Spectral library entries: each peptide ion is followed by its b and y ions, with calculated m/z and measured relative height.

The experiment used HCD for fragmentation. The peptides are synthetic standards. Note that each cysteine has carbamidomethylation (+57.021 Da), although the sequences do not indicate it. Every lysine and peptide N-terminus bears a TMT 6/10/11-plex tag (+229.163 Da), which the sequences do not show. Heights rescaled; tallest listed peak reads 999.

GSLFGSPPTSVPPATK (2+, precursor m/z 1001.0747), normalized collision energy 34
287.192=20 <b1>
374.224=50 <b2>
376.276=80 <y1>
477.323=70 <y2>
487.308=120 <b3>
548.361=30 <y3>
612.363=100 <y10++>
634.376=120 <b4>
645.413=100 <y4>
691.398=120 <b5>
742.466=999 <y5>
778.430=430 <b6>
841.534=50 <y6>
875.482=10 <b7>
928.567=30 <y7>
1029.614=20 <y8>
1073.583=40 <b9>
1126.667=40 <y9>
1160.615=100 <b10>
1223.720=210 <y10>
1259.683=220 <b11>
1310.752=20 <y11>
1367.773=20 <y12>

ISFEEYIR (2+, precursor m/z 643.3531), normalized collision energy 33
175.119=899 <y1>
288.203=110 <y2>
343.254=999 <b1>
430.286=160 <b2>
451.266=360 <y3>
577.355=120 <b3>
580.309=290 <y4>
706.397=430 <b4>
835.440=869 <b5>
856.420=80 <y6>
943.452=519 <y7>
998.503=569 <b6>
1111.587=250 <b7>

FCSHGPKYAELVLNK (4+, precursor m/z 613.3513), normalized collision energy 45
376.276=609 <y1>
377.239=190 <b1>
381.184=310 <b4++>
408.281=20 <y5++>
409.694=320 <b5++>
424.902=320 <b7+++>
458.221=20 <b6++>
479.257=410 <b8+++>
490.319=999 <y2>
502.936=300 <b9+++>
537.269=460 <b2>
545.950=230 <b10+++>
583.645=40 <b11+++>
603.403=749 <y3>
624.301=649 <b3>
636.850=130 <b7++>
702.471=170 <y4>
718.381=120 <b8++>
753.900=210 <b9++>
761.360=240 <b4>
815.555=40 <y5>
818.421=380 <b10++>
874.963=30 <b11++>

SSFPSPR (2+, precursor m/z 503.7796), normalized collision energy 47
175.119=352 <y1>
272.172=227 <y2>
317.202=238 <b1>
359.204=23 <y3>
404.234=760 <b2>
456.257=204 <y4>
551.303=999 <b3>
603.325=68 <y5>
648.355=68 <b4>
690.357=102 <y6>
735.387=159 <b5>

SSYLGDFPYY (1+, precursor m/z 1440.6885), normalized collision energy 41
317.202=500 <b1>
345.145=90 <y2>
404.234=999 <b2>
567.298=679 <b3>
680.382=240 <b4>
737.403=190 <b5>
852.430=739 <b6>

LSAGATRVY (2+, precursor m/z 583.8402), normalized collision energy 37
182.081=120 <y1>
281.150=80 <y2>
343.254=350 <b1>
430.286=190 <b2>
437.251=60 <y3>
443.769=919 <b7++>
493.303=80 <b8++>
501.323=220 <b3>
558.345=490 <b4>
609.336=60 <y5>
629.382=809 <b5>
666.357=160 <y6>
730.430=310 <b6>
737.394=210 <y7>
824.426=999 <y8>